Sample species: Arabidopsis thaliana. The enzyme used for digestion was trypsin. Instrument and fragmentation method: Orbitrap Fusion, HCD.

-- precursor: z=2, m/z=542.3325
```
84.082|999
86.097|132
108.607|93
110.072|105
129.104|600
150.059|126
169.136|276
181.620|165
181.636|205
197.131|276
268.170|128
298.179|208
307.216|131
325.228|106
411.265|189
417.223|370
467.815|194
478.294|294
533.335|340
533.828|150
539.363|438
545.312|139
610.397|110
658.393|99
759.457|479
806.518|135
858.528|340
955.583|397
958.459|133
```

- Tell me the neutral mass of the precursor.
  That works out to 1082.650 Da: (m/z − 1.00728) × 2.

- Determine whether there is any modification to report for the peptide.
  No, none to report.

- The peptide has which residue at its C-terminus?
  M, methionine.

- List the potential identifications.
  {"KPVTLKPGIM": "very high, 99%"}

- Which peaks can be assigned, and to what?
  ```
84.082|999 [immonium K-NH3]
86.097|132 [immonium L/I]
108.607|93 [n/a]
110.072|105 [n/a]
129.104|600 [n/a]
150.059|126 [y1]
169.136|276 [internal PV-CO]
181.620|165 [n/a]
181.636|205 [n/a]
197.131|276 [internal PV]
268.170|128 [internal PGI]
298.179|208 [internal PVT]
307.216|131 [b3-H2O]
325.228|106 [b3]
411.265|189 [b8 2+]
417.223|370 [y4]
467.815|194 [b9 2+]
478.294|294 [y9 2+]
533.335|340 [p-H2O 2+]
533.828|150 [p-NH3 2+]
539.363|438 [b5]
545.312|139 [y5]
610.397|110 [n/a]
658.393|99 [y6]
759.457|479 [y7]
806.518|135 [n/a]
858.528|340 [y8]
955.583|397 [y9]
958.459|133 [n/a]
```

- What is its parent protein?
  Photosynthetic NDH subunit of subcomplex B 2, chloroplastic (PNSB2, Q94AQ8), residues 173 to 182; it is shared, with other genes numbering 2.

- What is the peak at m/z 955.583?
  The signal at m/z 955.583 is annotated y9: the last 9 residues (PVTLKPGIM), charge 1+.

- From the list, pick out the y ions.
  y1, y4, y5, y6, y7, y8 and y9.

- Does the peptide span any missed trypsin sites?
  Zero missed sites.